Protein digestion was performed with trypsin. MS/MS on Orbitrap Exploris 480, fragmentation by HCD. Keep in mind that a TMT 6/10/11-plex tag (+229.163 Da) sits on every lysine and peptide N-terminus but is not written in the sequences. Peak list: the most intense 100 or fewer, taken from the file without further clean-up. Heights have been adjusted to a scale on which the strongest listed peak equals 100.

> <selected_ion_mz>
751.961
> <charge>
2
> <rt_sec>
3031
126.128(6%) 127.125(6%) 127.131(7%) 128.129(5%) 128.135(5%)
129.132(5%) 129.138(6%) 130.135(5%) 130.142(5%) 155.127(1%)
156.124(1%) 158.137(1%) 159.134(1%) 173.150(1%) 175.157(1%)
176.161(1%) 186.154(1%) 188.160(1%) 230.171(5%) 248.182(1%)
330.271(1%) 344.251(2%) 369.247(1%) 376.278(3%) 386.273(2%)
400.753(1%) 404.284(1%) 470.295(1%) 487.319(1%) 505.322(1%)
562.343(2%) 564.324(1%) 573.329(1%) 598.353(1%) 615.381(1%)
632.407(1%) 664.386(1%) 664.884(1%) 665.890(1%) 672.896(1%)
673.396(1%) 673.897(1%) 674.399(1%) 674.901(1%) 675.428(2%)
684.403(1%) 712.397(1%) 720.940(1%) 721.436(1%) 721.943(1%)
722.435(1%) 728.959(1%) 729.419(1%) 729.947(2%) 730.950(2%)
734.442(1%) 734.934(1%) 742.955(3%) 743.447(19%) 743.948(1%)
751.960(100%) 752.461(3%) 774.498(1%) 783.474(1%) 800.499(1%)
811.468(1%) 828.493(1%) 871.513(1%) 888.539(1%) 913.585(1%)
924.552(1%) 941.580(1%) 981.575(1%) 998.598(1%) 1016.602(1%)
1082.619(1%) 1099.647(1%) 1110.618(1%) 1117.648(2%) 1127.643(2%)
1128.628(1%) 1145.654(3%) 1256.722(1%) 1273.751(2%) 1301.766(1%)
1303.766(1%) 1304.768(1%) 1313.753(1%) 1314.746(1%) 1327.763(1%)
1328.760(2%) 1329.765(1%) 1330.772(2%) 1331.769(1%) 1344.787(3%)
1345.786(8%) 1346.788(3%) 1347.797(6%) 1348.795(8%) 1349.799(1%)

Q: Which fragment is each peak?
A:
ion	m/z
reporter ion	126.128
reporter ion	127.125
reporter ion	127.131
reporter ion	128.129
reporter ion	128.135
reporter ion	129.132
reporter ion	129.138
reporter ion	130.135
reporter ion	130.142
whole tag	230.171
y(1)	376.278
b(1)	386.273
b(2)-NH3	470.295
b(2)	487.319
y(2)	505.322
y(3)	562.343
b(8)++	564.324
b(3)-NH3	598.353
b(3)	615.381
y(4)	675.428
b(4)-NH3	712.397
b(4)	729.419
parent-H2O++	742.955
parent-NH3++	743.447
parent-NH3++ M+1	743.948
parent++	751.960
parent++ M+1	752.461
y(5)	774.498
a(5)	800.499
b(5)-NH3	811.468
b(5)	828.493
y(6)-NH3	871.513
y(6)	888.539
a(6)	913.585
b(6)-NH3	924.552
b(6)	941.580
b(7)-NH3	981.575
b(7)	998.598
y(7)	1016.602
a(8)	1099.647
b(8)-NH3	1110.618
y(8)	1117.648
b(8)	1127.643

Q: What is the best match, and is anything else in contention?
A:
1. RTQNVLGEK | high

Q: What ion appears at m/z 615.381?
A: The signal at m/z 615.381 is annotated b(3): the first 3 residues (RTQ), charge 1+.